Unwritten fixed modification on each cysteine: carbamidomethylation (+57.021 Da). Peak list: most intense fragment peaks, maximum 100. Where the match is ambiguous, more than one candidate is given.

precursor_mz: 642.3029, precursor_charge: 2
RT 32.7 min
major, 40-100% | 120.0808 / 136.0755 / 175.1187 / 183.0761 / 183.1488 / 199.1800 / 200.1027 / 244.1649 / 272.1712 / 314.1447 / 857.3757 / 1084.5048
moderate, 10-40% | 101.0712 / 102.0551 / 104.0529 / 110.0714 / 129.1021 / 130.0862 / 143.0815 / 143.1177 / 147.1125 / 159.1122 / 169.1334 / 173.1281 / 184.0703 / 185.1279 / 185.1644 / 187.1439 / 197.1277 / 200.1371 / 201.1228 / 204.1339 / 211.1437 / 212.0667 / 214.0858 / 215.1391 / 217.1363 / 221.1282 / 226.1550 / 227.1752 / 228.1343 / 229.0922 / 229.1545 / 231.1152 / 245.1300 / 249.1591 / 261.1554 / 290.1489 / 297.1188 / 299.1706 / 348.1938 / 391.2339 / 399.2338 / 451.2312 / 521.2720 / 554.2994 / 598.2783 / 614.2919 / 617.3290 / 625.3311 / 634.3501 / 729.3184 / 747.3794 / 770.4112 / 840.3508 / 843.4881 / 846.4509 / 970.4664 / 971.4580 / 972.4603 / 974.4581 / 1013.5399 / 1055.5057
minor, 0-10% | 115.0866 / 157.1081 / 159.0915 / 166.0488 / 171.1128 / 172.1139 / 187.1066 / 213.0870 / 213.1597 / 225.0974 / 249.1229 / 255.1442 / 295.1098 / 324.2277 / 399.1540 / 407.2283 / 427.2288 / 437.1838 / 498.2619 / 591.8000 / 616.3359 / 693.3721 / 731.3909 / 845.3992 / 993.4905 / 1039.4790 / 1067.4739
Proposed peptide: AQNIQDYFER [0.99]
Mods: none | Chemical formula: C56H82N16O19 | Error: -2.3 ppm | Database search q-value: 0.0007 | Measured neutral mass: 1282.591 Da | Specificity: one end was not made by the enzyme | Residues the ladder does not order: A1-Q2, F8-E9
Peak identities:
mz,ion
175.1187,y1
451.2312,y3
614.2919,y4
729.3184,y5
857.3757,y6
970.4664,y7
1084.5048,y8
200.1027,b2
314.1447,b3
427.2288,b4
157.1081,y1-H2O
840.3508,y6-NH3
1067.4739,y8-NH3
183.0761,b2-NH3
297.1188,b3-NH3
399.2338,a4
101.0712,immonium Q
102.0551,immonium E
120.0808,immonium F
136.0755,immonium Y

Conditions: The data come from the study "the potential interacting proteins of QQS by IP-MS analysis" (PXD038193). Sample source (organism): Arabidopsis thaliana. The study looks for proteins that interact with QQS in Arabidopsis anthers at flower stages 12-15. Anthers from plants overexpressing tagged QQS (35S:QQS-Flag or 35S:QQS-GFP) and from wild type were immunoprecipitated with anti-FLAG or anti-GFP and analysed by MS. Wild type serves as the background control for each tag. Recorded for this sample: material: anthers; time: flower stage 12-15; genotype: QQS overexpression (35S:QQS-Flag); extract: anti-FLAG immunoprecipitation. The proteins underwent trypsin digestion. The instrument was LTQ, and the fragmentation method was HCD.